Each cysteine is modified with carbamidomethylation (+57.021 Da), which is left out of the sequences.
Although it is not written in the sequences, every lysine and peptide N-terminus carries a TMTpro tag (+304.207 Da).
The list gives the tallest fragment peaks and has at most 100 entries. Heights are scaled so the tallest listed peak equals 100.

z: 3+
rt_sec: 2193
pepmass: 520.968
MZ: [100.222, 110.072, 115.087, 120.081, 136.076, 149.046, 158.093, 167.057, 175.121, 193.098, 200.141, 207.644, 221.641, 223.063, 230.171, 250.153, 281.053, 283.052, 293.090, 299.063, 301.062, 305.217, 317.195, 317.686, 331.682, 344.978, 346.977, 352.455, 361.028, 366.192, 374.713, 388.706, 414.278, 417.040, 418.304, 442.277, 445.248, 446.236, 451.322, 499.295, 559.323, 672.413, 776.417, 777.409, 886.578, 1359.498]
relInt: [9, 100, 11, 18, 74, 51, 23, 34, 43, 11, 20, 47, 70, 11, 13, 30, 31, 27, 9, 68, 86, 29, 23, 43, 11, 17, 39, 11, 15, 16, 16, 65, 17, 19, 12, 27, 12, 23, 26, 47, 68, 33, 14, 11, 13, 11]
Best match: HGYNLLLEAAR (99%)
Modifications: only the fixed ones
Explained intensity: 51%
Backbone bonds with an ion: 9 of 10
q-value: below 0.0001
Residues the ladder does not order: none
Labelled peaks: 110.072 imm H, 136.076 imm Y, 221.641 b1^2, 559.323 y5, 388.706 b4^2, 499.295 b2, 175.121 y1, 672.413 y6, 250.153 b2^2, 305.217 intact tag, 442.277 b1, 317.195 y3, 446.236 y4, 158.093 y1-NH3, 414.278 a1, 776.417 b4, 445.248 b5^2, 331.682 b3^2

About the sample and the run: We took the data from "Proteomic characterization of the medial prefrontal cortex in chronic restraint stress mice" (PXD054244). Biological source: Mus musculus. The sample: material: medial prefrontal cortex. The digesting enzyme was trypsin. The peptides were measured on Orbitrap Fusion Lumos.